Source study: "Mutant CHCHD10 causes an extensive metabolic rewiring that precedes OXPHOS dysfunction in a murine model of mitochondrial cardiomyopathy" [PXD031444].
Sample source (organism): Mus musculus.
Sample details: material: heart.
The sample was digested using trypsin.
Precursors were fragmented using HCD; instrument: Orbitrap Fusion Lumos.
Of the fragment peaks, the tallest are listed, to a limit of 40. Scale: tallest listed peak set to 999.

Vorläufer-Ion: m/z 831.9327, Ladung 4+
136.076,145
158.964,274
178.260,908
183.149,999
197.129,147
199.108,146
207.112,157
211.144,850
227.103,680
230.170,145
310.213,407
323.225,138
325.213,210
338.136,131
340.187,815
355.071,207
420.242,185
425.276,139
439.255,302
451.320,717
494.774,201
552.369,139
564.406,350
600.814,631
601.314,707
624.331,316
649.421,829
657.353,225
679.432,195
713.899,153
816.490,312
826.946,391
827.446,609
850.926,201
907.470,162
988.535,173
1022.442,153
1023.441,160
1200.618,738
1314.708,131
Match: YASIC[+57.0215]QQNGIVPIVEPEILPDGDHDLK[+304.2071], fairly high
Calculated mass: 3323.7032 Da | Precursor error: -0.5 ppm | Backbone bonds with an ion: 10 of 26 | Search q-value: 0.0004 | Order taken from the database: Y1-G9, I10-E15, P16-E17, P20-D21, G22-D23
What each peak is: 136.076 is immonium Y | 207.112 is a2 | 310.213 is int. IVP | 340.187 is int. PEI | 439.255 is int. PIVE | 451.320 is y1 | 494.774 is y6++ | 564.406 is y2 | 600.814 is y8++ | 601.314 is y8++ iso1 | 657.353 is y9++ | 679.432 is y3 | 713.899 is y10++ | 816.490 is y4 | 826.946 is y12++ | 827.446 is y12++ iso1 | 988.535 is y6 | 1022.442 is b9 | 1023.441 is b9 iso1 | 1200.618 is y8